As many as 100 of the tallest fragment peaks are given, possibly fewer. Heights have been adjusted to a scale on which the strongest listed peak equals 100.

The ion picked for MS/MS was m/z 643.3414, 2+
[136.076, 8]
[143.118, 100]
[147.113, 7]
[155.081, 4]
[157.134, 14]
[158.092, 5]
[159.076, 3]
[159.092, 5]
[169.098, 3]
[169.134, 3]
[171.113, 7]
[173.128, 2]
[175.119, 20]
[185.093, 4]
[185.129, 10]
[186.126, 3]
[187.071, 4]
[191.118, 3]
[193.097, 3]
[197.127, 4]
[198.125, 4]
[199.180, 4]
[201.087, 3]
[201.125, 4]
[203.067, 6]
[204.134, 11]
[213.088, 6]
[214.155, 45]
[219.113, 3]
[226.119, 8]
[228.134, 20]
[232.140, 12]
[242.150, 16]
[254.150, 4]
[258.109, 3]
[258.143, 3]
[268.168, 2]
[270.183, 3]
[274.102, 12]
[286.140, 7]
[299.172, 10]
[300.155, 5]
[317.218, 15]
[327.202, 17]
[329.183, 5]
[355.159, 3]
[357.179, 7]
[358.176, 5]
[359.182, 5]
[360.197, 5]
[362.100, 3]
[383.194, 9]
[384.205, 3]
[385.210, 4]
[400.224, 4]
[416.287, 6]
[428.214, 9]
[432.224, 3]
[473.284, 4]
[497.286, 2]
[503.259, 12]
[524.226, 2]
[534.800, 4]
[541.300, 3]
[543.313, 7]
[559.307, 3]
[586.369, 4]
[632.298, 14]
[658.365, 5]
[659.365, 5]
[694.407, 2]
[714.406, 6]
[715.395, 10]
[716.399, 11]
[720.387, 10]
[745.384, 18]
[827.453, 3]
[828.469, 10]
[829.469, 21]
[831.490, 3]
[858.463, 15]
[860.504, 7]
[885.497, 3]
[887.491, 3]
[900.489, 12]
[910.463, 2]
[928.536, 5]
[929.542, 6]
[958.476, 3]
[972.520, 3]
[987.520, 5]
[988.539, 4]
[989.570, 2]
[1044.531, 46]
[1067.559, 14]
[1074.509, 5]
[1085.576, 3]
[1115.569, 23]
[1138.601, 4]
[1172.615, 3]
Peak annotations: 143.12 (a1) | 1044.53 (y10) | 214.16 (a2) | 1115.57 (y11) | 175.12 (y1) | 745.38 (y7) | 242.15 (b2) | 858.46 (y8) | 632.30 (y6) | 503.26 (y5) | 232.14 (y2) | 299.17 (b3) | 428.21 (b4) | 171.11 (b1) | 158.09 (y1-NH3) | 987.52 (y9) | 300.16 (internal GEL) | 385.21 (internal LEAA) | 187.07 (internal GE) | 258.11 (internal AGE) | 201.09 (internal EA) | 432.22 (y4) | 159.08 (internal GE-CO) | 541.30 (b5)
Call: [+57.0215]-LAGELLEAAEGR
Probability: 0.85
Other possibilities: something else (confidence 0.15)
Mods: carbamidomethylation on the N-terminus
Chemical formula: C54H92N16O20
Calculated mass: 1284.6674 Da
Error: +0.7 ppm
Backbone bonds with an ion: 10 of 11
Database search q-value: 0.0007
From protein: Small ribosomal subunit protein uS7 (rpsG, Q1LI28)
Residues: 120-131
Protein's organism: Cupriavidus metallidurans

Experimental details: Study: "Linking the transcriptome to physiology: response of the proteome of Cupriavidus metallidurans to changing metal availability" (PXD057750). Organism(s): Cupriavidus metallidurans CH34. Experimental condition: medium: Tris-buffered mineral salt medium with sodium gluconate. Peptides were generated by digestion with trypsin. Instrument: Orbitrap Exploris 480, HCD.